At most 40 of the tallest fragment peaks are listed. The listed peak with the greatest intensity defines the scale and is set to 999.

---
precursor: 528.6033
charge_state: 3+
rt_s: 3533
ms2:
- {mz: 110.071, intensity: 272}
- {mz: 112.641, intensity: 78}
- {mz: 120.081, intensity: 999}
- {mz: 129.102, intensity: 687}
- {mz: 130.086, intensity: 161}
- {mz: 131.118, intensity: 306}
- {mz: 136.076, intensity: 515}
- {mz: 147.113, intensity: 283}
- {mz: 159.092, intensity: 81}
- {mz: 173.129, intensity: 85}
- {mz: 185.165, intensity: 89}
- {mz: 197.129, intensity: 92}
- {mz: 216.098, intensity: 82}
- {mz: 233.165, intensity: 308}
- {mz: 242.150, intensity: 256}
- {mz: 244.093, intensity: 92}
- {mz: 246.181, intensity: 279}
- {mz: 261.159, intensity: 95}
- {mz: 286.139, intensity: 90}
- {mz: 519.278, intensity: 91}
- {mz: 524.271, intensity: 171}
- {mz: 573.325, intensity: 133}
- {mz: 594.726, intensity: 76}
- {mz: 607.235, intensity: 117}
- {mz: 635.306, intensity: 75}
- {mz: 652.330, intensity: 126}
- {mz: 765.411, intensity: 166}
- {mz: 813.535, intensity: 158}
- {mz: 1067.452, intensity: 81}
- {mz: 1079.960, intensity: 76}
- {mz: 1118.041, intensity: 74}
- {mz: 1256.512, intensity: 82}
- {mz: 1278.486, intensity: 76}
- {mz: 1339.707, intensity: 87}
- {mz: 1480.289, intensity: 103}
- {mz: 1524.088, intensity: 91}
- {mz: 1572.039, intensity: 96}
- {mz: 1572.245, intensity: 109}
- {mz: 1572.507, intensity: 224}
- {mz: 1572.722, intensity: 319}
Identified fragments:
* 147.113 = y1 +K
* 246.181 = y2 +V
* 524.271 = y4 +YD
* 652.330 = y5 +Q
* 765.411 = y6 +I
* 607.235 = b5
* 129.102 = y1-H2O
* 130.086 = y1-NH3
* 635.306 = y5-NH3
* 120.081 = immonium F
* 136.076 = immonium Y
What it could be:
* FDTNELVIQYDVK (secure)
Modified residues: none; Calculated mass: 1582.7879 Da; Mass error: +0.1 ppm; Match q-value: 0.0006; Protein match: SmIrV1 protein (Q04702); Position in protein: 119-131; Observed mass: 1582.788 Da

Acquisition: The sample is from Schistosoma mansoni. Adult worms perfused from mice at 45 days, fixed in RNAlater, microdissected; sonicated, RapiGest denaturation, reduction/alkylation, trypsin digestion; nano-LC-MS/MS DDA on Q Exactive HF, Orbitrap Fusion (CID/HCD) or Q Exactive (geLC). Recorded for this sample: material: esophageal fragment; time: adult, 45 days after mouse infection. Digestion of the proteins employed trypsin.